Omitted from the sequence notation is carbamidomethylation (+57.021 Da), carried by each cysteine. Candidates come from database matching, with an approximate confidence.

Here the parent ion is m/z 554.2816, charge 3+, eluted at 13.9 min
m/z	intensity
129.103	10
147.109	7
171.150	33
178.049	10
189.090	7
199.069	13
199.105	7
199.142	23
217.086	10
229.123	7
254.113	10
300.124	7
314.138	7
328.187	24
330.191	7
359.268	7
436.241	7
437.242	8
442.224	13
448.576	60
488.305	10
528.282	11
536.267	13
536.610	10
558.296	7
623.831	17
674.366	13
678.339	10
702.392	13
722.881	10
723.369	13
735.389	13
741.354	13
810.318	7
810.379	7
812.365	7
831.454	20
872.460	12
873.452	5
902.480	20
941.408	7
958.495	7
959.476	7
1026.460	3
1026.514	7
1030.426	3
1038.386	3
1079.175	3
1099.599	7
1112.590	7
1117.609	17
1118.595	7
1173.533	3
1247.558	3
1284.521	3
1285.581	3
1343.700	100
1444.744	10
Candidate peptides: {"ESTPESKAEVDEVLK": "99%"}
Modifications: none; Molecular formula: C70H117N17O29; Monoisotopic mass: 1659.8203 Da; Cleavages seen: 9 of 14; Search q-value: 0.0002; Neutral mass: 1659.823 Da; Order not fixed by the main ion series: E1-S2, S6-K7, V10-D11, V13-K15
Fragment annotation:
129.103	10	y1-H2O
147.109	7	n/a
171.150	33	n/a
178.049	10	n/a
189.090	7	a2
199.069	13	b2-H2O
199.105	7	n/a
199.142	23	n/a
217.086	10	b2
229.123	7	n/a
254.113	10	n/a
300.124	7	b3-H2O
314.138	7	n/a
328.187	24	n/a
330.191	7	n/a
359.268	7	y3
436.241	7	n/a
437.242	8	n/a
442.224	13	n/a
448.576	60	y12^3
488.305	10	y4
528.282	11	n/a
536.267	13	n/a
536.610	10	n/a
558.296	7	n/a
623.831	17	y11^2
674.366	13	n/a
678.339	10	n/a
702.392	13	y6
722.881	10	y13^2
723.369	13	n/a
735.389	13	n/a
741.354	13	b7-H2O
810.318	7	n/a
810.379	7	n/a
812.365	7	b8-H2O
831.454	20	y7
872.460	12	n/a
873.452	5	n/a
902.480	20	y8
941.408	7	b9-H2O
958.495	7	n/a
959.476	7	n/a
1026.460	3	n/a
1026.514	7	n/a
1030.426	3	n/a
1038.386	3	n/a
1079.175	3	n/a
1099.599	7	y10-H2O
1112.590	7	n/a
1117.609	17	y10
1118.595	7	n/a
1173.533	3	b11
1247.558	3	n/a
1284.521	3	n/a
1285.581	3	n/a
1343.700	100	y12
1444.744	10	y13

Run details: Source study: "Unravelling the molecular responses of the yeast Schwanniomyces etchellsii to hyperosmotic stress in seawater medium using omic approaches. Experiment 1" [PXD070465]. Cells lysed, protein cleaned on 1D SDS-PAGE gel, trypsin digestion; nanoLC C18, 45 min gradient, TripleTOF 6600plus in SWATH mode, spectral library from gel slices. The sample: organism: Schwanniomyces etchellsii; strain: CECT 11406; material: yeast cells. The proteins had been digested by trypsin. MS/MS acquired on TripleTOF 6600+.